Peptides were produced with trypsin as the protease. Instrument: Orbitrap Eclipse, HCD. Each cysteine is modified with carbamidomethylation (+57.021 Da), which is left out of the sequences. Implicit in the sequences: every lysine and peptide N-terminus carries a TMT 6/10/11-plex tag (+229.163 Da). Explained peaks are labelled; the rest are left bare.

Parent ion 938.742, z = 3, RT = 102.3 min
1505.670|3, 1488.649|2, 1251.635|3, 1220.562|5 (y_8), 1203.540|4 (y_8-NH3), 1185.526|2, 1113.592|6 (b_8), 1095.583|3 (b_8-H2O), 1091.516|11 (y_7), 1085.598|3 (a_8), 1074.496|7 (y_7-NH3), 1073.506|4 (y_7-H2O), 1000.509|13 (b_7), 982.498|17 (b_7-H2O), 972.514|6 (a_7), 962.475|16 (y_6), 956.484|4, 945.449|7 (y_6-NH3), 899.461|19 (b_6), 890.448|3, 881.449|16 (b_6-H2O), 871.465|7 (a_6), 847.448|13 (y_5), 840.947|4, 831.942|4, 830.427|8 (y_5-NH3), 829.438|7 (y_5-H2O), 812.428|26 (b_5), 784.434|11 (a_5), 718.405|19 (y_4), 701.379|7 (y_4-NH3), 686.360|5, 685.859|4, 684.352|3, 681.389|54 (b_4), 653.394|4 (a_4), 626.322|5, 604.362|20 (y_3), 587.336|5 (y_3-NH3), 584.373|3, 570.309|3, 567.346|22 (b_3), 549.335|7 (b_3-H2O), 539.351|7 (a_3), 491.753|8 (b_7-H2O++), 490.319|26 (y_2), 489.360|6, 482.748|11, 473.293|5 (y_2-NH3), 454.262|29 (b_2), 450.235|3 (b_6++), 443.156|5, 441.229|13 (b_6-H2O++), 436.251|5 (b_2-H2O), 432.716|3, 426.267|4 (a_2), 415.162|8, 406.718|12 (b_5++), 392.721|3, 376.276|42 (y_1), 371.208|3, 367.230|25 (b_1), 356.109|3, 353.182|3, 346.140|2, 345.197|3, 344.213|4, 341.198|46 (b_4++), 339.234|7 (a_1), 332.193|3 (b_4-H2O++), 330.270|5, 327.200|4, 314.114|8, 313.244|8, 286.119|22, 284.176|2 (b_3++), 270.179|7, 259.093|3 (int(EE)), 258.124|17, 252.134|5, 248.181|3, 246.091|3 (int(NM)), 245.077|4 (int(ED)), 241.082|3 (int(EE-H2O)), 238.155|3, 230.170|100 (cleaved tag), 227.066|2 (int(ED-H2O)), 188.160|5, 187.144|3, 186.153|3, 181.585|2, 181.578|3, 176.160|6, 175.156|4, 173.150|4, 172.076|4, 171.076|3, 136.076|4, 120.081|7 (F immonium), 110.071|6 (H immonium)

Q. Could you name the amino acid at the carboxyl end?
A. Lysine, K.

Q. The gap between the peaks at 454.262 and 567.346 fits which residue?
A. The peaks are 113.084 apart, matching leucine or isoleucine (L/I) with residue mass 113.084.

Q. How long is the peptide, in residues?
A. It has 19 residues.

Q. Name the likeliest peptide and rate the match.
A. HSINMSTLS[Phospho]S[Phospho]FEEDENNNK
Probability correct: 95%
Next best: none close

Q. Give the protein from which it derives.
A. Uncharacterized protein (PF3D7_1359900, A0A5K1K916), residues 97 to 115.

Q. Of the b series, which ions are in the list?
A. b1, b2, b3, b4, b5, b6, b7 and b8.